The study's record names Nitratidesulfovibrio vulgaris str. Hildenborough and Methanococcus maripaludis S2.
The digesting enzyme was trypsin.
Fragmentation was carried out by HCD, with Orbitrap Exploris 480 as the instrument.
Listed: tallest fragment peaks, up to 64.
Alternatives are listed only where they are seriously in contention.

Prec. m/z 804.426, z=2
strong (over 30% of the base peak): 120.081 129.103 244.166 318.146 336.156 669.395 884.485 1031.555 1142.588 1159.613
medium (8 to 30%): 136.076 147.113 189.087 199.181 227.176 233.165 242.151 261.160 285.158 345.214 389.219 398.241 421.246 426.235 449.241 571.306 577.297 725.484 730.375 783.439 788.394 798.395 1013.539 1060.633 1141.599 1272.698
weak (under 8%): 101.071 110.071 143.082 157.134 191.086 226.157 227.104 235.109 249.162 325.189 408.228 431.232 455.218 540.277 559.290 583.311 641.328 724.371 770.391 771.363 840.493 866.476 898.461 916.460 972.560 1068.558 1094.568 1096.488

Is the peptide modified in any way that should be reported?
No reportable modification.

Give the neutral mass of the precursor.
1606.837 Da, from (m/z − 1.00728) × 2.

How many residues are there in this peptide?
Peptide length = 14 residues.

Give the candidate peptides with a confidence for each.
TSFLQFTNPNLTPK
Match probability: 99%

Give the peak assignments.
Imm-Q = 101.071, Imm-F = 120.081, y(1)-H2O = 129.103, y(1) = 147.113, b(2) = 189.087, y(2)-H2O = 226.157, internal FL-CO = 233.165, internal SF = 235.109, internal LQ = 242.151, y(2) = 244.166, internal FL = 261.160, b(3)-H2O = 318.146, internal PNL = 325.189, b(3) = 336.156, y(3) = 345.214, internal FLQ = 389.219, a(4) = 421.246, internal PNLT = 426.235, b(4)-H2O = 431.232, b(4) = 449.241, b(5)-H2O = 559.290, y(10)-H2O^2 = 571.306, b(5) = 577.297, y(6) = 669.395, b(6) = 724.371, y(7) = 783.439, y(8)-H2O = 866.476, y(8) = 884.485, y(9)-H2O = 1013.539, y(9) = 1031.555, y(10)-H2O = 1141.599, y(10)-NH3 = 1142.588, y(10) = 1159.613, y(11) = 1272.698